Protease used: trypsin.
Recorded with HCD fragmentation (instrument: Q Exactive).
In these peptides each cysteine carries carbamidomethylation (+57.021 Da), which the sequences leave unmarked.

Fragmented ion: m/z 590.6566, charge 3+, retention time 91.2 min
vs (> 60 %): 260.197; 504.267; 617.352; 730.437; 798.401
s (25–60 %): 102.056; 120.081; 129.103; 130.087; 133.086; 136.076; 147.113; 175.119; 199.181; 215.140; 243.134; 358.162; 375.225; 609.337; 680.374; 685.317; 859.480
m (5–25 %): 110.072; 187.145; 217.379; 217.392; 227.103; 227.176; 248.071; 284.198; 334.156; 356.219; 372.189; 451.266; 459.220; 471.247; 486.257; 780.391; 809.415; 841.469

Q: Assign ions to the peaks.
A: 102.06: imm. E, 129.10: y1-H2O, 130.09: y1-NH3, 147.11: y1, 199.18: int LL-CO, 215.14: int EL-CO, 227.10: int PE, 227.18: int LL, 243.13: int EL, 260.20: y2, 334.16: b5-H2O 2+, 356.22: int ELL, 358.16: int IED, 372.19: b2, 375.23: y3, 459.22: b3, 471.25: int LIED, 486.26: y4-H2O, 504.27: y4, 617.35: y5, 685.32: b5, 730.44: y6, 780.39: b6-H2O, 798.40: b6, 841.47: y7-H2O, 859.48: y7

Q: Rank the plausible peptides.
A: K[+114.0429]ESPELLELIEDLK (0.99)

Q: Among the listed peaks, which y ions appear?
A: y1, y2, y3, y4, y5, y6 and y7.

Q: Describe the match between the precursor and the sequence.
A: The expected m/z is 590.6559, making the error +1.2 ppm.